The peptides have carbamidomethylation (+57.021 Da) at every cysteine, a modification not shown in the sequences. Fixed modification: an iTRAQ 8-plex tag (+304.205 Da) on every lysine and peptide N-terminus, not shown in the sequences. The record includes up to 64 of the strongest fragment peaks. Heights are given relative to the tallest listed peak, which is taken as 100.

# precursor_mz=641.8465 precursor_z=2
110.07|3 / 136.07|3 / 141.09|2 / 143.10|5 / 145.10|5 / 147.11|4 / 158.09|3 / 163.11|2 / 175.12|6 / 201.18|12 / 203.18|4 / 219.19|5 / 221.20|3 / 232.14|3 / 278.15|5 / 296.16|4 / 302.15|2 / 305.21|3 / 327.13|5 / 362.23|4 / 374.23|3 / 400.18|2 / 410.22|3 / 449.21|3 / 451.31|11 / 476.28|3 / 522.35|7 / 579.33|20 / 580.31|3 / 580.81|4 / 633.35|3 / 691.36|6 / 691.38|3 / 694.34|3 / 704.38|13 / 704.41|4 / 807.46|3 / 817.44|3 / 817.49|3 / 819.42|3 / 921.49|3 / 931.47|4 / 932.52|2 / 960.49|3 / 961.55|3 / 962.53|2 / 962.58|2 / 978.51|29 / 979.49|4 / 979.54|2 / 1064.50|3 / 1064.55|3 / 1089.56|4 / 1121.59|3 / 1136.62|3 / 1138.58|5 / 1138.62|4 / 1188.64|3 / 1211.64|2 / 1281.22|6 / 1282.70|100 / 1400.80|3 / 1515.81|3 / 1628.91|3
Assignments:
158.09,y1-NH3
175.12,y1
232.14,y2
302.15,y3-NH3
305.21,whole tag
362.23,b1
449.21,y4-NH3
476.28,b2
579.33,y5
633.35,p-NH3²⁺
694.34,y6
704.38,b4
921.49,y8
1282.70,p
Putative peptide: GNLDIFSGR
Confidence: very high, 99%
Modifications: only the fixed ones
Elemental formula: C49[13C]7H91N16[15N]O17
Matched intensity: 44%
Backbone bonds with an ion: 6 of 8
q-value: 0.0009
Observed mass: 1281.678 Da
Order not shown by the fragments: I5-S7

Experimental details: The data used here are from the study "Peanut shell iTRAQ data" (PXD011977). The origin of the sample is Arachis hypogaea. Experimental condition: run type: fraction series; material: shell; extract: high-pH reversed-phase peptide fraction; itraq channels: mixed treatment conditions. For digestion, trypsin was used. Measurements were performed with TripleTOF 5600 as the instrument.